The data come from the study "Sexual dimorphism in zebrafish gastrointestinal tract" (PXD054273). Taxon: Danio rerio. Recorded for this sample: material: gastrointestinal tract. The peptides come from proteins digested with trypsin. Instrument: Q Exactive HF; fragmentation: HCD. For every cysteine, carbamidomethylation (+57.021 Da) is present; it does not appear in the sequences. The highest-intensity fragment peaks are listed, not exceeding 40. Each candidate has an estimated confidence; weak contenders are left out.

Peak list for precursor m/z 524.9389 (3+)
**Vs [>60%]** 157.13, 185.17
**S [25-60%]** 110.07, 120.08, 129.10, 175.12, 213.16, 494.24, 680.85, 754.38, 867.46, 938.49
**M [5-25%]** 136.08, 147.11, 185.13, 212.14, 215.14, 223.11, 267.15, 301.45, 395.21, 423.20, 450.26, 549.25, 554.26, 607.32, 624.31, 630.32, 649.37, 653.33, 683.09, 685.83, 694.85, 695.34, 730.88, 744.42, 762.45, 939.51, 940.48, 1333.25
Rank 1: ALESDTGHLDLFVR
Certainty: 90%
Modifications: none | Monoisotopic mass: 1571.7944 Da | Backbone bonds with an ion: 6 of 13 | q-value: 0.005 | From protein: Uncharacterized protein isoform X1 (LOC568664, A0AC58IGN8) | Order taken from the database: A1-L2, S4-G7, D10-V13
Marked peaks:
y(1): 175.12
y(5): 649.37
y(6): 762.45
y(7)²⁺: 450.26
y(11)²⁺: 630.32
y(12)²⁺: 694.85
b(2): 185.13
y(8)-NH3: 939.51
y(12)-H2O²⁺: 685.83
a(2): 157.13
internal GHLD: 423.20
Imm-H: 110.07
Imm-F: 120.08
y(12)²⁺ M+1: 695.34
Probable co-eluting peptide: LVIDGHAITVYSER [z=3] - b(2) 213.16, y(4) 554.26, y(6) 754.38, y(7) 867.46, y(8) 938.49